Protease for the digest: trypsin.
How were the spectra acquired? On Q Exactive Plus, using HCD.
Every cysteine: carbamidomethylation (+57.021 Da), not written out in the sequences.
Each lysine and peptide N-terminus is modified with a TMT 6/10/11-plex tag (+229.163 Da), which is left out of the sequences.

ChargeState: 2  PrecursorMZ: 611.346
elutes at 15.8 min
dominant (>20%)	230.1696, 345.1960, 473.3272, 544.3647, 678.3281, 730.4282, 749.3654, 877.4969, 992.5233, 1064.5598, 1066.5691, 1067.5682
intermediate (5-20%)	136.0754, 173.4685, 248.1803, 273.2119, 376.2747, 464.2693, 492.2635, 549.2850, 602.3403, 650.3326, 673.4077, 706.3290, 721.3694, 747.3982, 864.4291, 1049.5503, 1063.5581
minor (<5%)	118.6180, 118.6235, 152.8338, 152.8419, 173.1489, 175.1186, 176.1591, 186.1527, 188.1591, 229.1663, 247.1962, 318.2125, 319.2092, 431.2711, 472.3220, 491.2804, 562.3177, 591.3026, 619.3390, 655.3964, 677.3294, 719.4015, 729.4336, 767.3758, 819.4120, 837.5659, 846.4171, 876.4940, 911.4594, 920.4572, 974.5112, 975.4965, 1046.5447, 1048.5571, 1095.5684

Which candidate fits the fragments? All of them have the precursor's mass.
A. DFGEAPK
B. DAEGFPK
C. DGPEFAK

A

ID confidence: 99%
Fragment assignments: y1 376.27; y2 473.33; y3 544.36; y4 673.41; y5 730.43; y6 877.50; b1 345.20; b2 492.26; b3 549.29; b4 678.33; b5 749.37; b6 846.42; y4-H2O 655.40; a2 464.27; a4 650.33; a5 721.37; parent-H2O 2+ 602.34; whole tag 230.17